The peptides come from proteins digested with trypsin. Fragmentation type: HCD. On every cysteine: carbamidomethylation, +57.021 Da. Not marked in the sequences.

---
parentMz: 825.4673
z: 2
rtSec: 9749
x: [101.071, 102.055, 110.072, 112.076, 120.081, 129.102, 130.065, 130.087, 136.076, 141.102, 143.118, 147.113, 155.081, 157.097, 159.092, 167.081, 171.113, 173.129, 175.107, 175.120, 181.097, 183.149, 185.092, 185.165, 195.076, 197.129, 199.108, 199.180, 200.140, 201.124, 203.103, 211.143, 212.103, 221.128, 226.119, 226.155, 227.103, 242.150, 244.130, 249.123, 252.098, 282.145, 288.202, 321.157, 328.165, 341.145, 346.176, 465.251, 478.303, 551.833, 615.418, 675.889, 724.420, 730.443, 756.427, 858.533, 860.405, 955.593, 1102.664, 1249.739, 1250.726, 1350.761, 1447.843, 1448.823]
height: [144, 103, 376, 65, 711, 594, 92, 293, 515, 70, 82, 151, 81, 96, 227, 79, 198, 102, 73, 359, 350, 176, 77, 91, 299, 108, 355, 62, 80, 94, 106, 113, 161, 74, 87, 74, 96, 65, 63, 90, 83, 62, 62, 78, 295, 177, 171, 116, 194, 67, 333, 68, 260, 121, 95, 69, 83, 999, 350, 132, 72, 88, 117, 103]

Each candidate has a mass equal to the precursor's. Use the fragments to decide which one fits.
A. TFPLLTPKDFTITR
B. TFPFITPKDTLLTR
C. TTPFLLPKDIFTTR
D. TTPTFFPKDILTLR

D (TTPTFFPKDILTLR). Matching b and y ions: 3 for A, 3 for B, 6 for C and 15 for D.

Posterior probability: 99%
Assignments:
ion	m/z
y1	175.120
y2	288.202
y5	615.418
y6	730.443
y7	858.533
y8	955.593
y8^2	478.303
y9	1102.664
y9^2	551.833
y10	1249.739
y11	1350.761
y11^2	675.889
y12	1447.843
y12^2	724.420
b2	203.103
b2-H2O	185.092
b3-H2O	282.145
a2	175.107
int(PTF-H2O)	328.165
int(PTF)	346.176
immonium F	120.081